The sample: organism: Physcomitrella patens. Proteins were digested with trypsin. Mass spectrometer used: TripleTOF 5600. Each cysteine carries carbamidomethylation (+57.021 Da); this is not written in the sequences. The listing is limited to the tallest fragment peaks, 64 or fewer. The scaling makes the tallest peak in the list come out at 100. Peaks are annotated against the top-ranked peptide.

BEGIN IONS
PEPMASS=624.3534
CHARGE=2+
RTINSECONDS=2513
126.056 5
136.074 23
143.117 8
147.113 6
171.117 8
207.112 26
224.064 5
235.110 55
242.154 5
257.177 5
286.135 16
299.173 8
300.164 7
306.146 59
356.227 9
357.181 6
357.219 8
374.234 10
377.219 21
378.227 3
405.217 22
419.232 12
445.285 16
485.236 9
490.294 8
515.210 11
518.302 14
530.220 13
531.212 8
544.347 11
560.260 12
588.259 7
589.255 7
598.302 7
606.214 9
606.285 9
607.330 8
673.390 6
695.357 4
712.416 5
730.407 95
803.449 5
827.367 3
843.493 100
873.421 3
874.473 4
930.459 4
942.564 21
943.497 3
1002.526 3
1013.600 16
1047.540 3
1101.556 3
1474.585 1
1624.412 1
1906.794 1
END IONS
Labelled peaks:
y8	843.493
y7	730.407
b3	306.146
b2	235.110
a2	207.112
imm(Y)	136.074
b4	405.217
a4	377.219
y9	942.564
y10	1013.600
y4	445.285
b5	518.302
y5	544.347
y3	374.234
y3-NH3	357.219
internal VAQ	299.173
y1	147.113
y6	673.390
b9	874.473
b10	1002.526
Possible peptides:
#1 AYAVLGEVAQVK: 0.99
Elemental formula: C57H94N14O17; Theoretical neutral mass: 1246.6921 Da; Intensity explained: 69%; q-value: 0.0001; Neutral mass: 1246.692 Da